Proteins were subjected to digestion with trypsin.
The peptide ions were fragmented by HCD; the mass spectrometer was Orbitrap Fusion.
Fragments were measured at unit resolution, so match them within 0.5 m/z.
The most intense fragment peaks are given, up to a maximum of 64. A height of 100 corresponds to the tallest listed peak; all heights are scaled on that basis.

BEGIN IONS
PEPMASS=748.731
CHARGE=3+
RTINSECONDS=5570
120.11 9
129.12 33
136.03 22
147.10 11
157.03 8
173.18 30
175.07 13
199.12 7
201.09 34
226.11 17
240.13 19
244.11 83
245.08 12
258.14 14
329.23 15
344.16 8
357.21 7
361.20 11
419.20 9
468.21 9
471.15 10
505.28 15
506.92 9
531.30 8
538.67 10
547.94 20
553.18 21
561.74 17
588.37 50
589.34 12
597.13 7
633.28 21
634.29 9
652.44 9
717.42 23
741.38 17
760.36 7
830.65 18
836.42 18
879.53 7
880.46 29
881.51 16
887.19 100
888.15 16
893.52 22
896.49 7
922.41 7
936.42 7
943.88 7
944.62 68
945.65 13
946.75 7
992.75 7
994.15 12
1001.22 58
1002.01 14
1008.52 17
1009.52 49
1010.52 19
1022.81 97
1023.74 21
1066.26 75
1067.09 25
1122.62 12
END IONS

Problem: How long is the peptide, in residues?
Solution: It has 20 residues.

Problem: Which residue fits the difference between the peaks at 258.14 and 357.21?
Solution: With a residue mass of 99.07, valine (V) matches the gap of 99.07.

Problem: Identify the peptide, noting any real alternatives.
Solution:
* ISGVDIRPGNIIEYEGGIWR, probability 99%

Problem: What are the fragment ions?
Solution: 887.19 y_15²⁺; 1022.81 y_18²⁺; 1066.26 y_19²⁺; 944.62 y_16²⁺; 588.37 y_5; 1009.52 y_8; 201.09 b_2; 173.18 a_2; 880.46 y_7; 717.42 y_6; 136.03 immonium Y; 1010.52 y_8+i; 240.13 b_3-H2O; 830.65 y_14²⁺; 741.38 b_7; 561.74 b_11²⁺ or y_9²⁺; 881.51 y_7+i; 505.28 b_10²⁺ or y_8²⁺; 329.23 a_4; 258.14 b_3; 175.07 y_1; 1122.62 y_9 or b_11; 994.15 y_17²⁺; 589.34 y_5+i; 361.20 y_2; 344.16 y_2-NH3; 531.30 y_4; 357.21 b_4

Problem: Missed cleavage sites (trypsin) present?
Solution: No missed cleavages.

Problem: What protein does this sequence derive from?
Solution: Elongation factor P (efp, A0A7Y7UQF8, Sphingomonas sanguinis), residues 3 to 22.